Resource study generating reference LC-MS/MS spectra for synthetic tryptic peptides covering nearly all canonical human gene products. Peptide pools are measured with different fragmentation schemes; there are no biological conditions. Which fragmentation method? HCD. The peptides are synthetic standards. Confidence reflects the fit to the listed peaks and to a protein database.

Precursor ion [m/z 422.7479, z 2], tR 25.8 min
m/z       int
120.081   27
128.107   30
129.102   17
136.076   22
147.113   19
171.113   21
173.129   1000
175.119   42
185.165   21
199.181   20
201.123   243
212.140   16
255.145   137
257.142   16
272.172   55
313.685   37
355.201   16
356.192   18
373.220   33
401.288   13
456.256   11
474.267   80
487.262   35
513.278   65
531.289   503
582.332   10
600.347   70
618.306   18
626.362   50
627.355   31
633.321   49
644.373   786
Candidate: SILGTTPR
Estimated confidence: 0.99
Elemental formula: C36H65N11O12 | Theoretical neutral mass: 843.4814 Da | Mass error: -0.2 ppm | Share of listed intensity explained: 88% | Measured neutral mass: 843.481 Da
Peak assignments: 171.113 (LG internal); 173.129 (a2); 175.119 (y1); 201.123 (b2); 255.145 (y2-NH3); 257.142 (y5-H2O++); 272.172 (y2); 313.685 (y6-H2O++); 356.192 (y3-NH3); 373.220 (y3); 456.256 (y4-H2O); 474.267 (y4); 513.278 (y5-H2O); 531.289 (y5); 626.362 (y6-H2O); 644.373 (y6)